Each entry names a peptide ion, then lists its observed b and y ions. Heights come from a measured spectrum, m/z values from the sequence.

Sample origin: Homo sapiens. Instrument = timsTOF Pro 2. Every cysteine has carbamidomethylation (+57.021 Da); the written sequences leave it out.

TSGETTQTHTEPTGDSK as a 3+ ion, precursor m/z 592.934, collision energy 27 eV
587.255	697	b_11 2+
604.294	855	y_6
701.826	999	y_13 2+
794.858	736	y_15 2+
834.384	565	y_8
838.374	559	y_16 2+

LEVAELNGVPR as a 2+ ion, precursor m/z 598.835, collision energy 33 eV
243.134	843	b_2
272.172	757	y_2
428.262	882	y_4
542.305	695	y_5
655.389	546	y_6
784.431	656	y_7
855.468	999	y_8
954.537	913	y_9
1022.552	695	b_10
1083.579	476	y_10

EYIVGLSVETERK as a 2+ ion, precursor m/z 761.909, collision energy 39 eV
293.113	999	b_2
406.197	498	b_3
432.257	383	y_3
505.266	360	b_4
562.287	406	b_5
662.347	379	y_5
675.371	498	b_6
761.415	524	y_6
762.403	731	b_7
848.447	440	y_7
961.531	172	y_8
1018.553	812	y_9
1117.621	375	y_10